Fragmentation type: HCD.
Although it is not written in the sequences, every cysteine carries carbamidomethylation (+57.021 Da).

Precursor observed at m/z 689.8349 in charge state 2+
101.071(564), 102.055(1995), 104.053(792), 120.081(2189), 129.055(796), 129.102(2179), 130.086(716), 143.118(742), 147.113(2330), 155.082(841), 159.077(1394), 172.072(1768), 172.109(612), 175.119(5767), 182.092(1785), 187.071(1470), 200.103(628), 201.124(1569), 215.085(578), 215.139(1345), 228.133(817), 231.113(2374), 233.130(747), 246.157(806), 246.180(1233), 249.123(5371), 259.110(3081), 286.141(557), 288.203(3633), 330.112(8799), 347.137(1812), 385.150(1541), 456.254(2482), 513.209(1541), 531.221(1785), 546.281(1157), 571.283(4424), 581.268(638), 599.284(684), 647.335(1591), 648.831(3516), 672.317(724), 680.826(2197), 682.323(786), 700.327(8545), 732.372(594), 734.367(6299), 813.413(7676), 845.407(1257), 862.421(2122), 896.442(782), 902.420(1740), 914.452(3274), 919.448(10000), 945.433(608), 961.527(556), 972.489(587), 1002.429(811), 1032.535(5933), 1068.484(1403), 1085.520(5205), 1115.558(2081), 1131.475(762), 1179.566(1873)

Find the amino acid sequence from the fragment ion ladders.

Precursor m/z = 689.8349, charge = 2+, neutral mass = 1377.655 Da.

y series (read from the C-terminus; start 19.018, water plus a proton):
y1 175.119: +156.101 = R
y2 288.203: +113.084 = L/I
y4 546.281: +258.078 = maybe E + E
y5 647.335: +101.054 = T
y6 734.367: +87.032 = S
y7 862.421: +128.054 = Q
y8 919.448: +57.027 = G
y9 1032.535: +113.087 = L/I
y10 1179.566: +147.031 = M(+15.99)
MH+ - last y ion: 199.10 = possibly A + Q (order not shown)

The b ions, taken from the N-terminus, build up from a proton (1.007):
b2 200.103: +199.096 = possibly A + Q (order not shown)
b3 347.137: +147.034 = M(+15.99)

Partial sequence: <gap 199.096>M[+15.9949]LGQST<gap 258.078>LR. Read L as L or I.

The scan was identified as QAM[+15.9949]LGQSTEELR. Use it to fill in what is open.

199.096 Da is QA, whose residues add up to 199.096.
258.078 Da is EE, whose residues add up to 258.085.
Calculated mass 1377.656 Da; observed 1377.655 Da.

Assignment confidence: secure, 99%
Peak assignments:
- a1, 101.071
- Imm-E, 102.055
- Imm-M, 104.053
- a2, 172.109
- y1, 175.119
- b2-H2O, 182.092
- b2, 200.103
- y2, 288.203
- b3-NH3, 330.112
- b3, 347.137
- y4, 546.281
- y5, 647.335
- p-H2O^2+, 680.826
- y6, 734.367
- y7-NH3, 845.407
- y7, 862.421
- y8-NH3, 902.420
- y8, 919.448
- y9, 1032.535
- y10, 1179.566